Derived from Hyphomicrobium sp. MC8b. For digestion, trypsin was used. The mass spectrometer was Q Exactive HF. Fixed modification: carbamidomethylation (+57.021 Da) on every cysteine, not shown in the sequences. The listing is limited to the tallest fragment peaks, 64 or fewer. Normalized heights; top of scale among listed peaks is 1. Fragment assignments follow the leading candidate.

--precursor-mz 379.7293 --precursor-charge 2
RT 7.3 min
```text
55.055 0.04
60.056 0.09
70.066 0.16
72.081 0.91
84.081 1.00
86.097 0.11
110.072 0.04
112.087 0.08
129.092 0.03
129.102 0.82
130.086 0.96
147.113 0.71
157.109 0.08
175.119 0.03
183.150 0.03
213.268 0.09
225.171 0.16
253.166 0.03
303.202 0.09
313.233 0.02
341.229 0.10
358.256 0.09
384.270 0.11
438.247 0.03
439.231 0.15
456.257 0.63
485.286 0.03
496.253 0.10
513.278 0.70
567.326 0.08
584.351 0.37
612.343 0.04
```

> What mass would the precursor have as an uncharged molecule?
Neutral mass = 2 × (m/z − 1.00728) = 757.444 Da.

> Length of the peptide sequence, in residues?
Length: 7 residues.

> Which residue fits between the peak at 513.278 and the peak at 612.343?
For a gap of 99.065, the match is valine (V), with residue mass 99.068.

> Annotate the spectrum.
[(84.08, "imm(K-17)"), (130.09, "y(1)-17"), (72.08, "imm(V)"), (129.10, "y(1)-18"), (147.11, "y(1)"), (513.28, "b(5)"), (456.26, "b(4)"), (584.35, "a(6)"), (439.23, "b(4)-17"), (86.10, "imm(L/I)"), (496.25, "b(5)-17"), (341.23, "b(3)"), (303.20, "y(3)"), (112.09, "imm(R-17)"), (612.34, "b(6)"), (438.25, "b(4)-18"), (253.17, "b(2)-17"), (485.29, "a(5)"), (313.23, "a(3)")]

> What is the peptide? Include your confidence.
RIADGVK [highly likely, 95%]

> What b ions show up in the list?
b3, b4, b5 and b6.

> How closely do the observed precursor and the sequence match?
The theoretical value, m/z 379.7296, yields a relative error of -0.8 ppm.

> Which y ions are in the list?
y1 and y3.

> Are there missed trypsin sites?
1, on the C-terminal side of R1.